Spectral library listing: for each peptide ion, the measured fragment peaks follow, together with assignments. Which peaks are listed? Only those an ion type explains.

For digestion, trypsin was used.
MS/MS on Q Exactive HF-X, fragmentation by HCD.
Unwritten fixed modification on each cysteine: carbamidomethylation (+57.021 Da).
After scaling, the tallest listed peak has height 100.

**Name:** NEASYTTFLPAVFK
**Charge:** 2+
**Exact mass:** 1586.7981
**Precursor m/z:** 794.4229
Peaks
[102.057,16] "imm(E)"
[120.083,45] "imm(F)"
[129.104,12] "y(1)-H2O"
[136.078,27] "imm(Y)"
[147.115,21] "y(1)"
[216.101,40] "a(2)"
[226.086,21] "b(2)-H2O"
[244.097,100] "b(2)"
[268.169,11] "int. PAV"
[294.185,31] "y(2)"
[298.106,13] "b(3)-NH3"
[315.134,56] "b(3)"
[384.157,27] "b(4)-H2O"
[402.170,15] "b(4)"
[561.349,83] "y(5)"
[674.437,21] "y(6)"
[821.506,21] "y(7)"
[922.555,34] "y(8)"
[1023.603,46] "y(9)"
[1186.675,18] "y(10)"
[1273.695,27] "y(11)"
[1344.747,22] "y(12)"
Reliability: 0.99